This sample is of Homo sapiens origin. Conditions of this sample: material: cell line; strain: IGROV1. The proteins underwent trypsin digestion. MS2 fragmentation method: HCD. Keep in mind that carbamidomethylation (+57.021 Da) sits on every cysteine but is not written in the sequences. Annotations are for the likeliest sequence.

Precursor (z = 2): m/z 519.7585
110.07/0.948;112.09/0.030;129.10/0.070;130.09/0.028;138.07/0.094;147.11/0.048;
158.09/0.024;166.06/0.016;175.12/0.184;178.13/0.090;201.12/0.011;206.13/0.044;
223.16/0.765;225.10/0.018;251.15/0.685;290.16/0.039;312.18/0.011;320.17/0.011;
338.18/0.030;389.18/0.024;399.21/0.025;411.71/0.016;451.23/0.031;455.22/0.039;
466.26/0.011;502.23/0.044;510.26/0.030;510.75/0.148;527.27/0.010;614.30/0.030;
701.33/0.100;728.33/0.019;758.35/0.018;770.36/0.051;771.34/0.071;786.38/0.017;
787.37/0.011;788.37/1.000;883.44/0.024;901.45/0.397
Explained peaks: 175.12 (y1+ +R), 312.18 (y2+ +H), 399.21 (y3+ +S), 527.27 (y4+ +Q), 614.30 (y5+ +S), 701.33 (y6+ +S), 788.37 (y7+ +S), 901.45 (y8+ +L), 451.23 (y8++), 251.15 (b2+ +HL), 338.18 (b3+ +S), 158.09 (y1-NH3+), 770.36 (y7-H2O+), 771.34 (y7-NH3+), 883.44 (y8-H2O+), 320.17 (b3-H2O+), 223.16 (a2+), 510.75 (prec-H2O++), 201.12 (internal LS), 225.10 (internal SH), 110.07 (immonium H), 112.09 (immonium R-NH3)
Call: HLSSSQSHR (confidence 99%)
Chemical formula: C41H67N17O15
Calculated monoisotopic mass: 1037.5003 Da
Precursor mass error: +2.1 ppm
Residues whose order the peaks leave open: none